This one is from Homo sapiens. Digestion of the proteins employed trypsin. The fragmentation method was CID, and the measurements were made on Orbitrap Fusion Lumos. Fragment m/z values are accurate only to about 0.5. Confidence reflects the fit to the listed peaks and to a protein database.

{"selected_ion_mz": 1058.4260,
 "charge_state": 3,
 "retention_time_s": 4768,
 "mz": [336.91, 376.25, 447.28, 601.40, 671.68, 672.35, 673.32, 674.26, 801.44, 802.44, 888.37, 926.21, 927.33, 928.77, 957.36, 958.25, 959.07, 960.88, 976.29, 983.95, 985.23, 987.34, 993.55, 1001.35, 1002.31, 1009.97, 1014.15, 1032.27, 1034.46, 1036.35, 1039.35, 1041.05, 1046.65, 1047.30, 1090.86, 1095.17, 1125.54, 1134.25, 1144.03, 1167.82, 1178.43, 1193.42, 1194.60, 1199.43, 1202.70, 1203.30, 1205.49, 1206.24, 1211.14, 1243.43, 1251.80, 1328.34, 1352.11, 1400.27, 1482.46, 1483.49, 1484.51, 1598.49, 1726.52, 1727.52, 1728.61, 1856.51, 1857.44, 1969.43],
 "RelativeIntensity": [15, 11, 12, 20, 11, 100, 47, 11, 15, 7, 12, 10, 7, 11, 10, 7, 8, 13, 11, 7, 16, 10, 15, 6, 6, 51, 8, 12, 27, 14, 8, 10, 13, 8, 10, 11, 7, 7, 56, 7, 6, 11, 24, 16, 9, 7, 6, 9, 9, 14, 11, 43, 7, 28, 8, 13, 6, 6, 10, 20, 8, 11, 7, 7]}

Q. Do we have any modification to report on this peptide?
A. Yes - a TMT 6/10/11-plex tag on the N-terminus, phosphorylation on S4, phosphorylation on S8 and a TMT 6/10/11-plex tag on K23.

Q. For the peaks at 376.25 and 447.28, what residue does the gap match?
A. The gap equals 71.03 and corresponds to alanine (A), which has a residue mass of 71.04.

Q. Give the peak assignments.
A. {"336.91": "y4²⁺", "376.25": "y1", "447.28": "y2", "672.35": "y4", "673.32": "y4+i", "801.44": "y5", "802.44": "y5+i", "888.37": "y6", "926.21": "b6", "927.33": "b6+i", "928.77": "b13²⁺", "957.36": "b7-H3PO4", "958.25": "b7-H3PO4+i", "985.23": "b14²⁺", "993.55": "b15-H3PO4²⁺", "1134.25": "b17-H2O²⁺", "1202.70": "b19-H3PO4²⁺", "1205.49": "y9", "1251.80": "b19²⁺", "1482.46": "b10", "1726.52": "b12"}

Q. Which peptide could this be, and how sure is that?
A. (tmt)-DEGS(ph)EVES(ph)EMDEELDDSSEPQAK(tmt) 98%

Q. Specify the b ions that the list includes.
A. b6, b10, b12, b13, b14 and b19.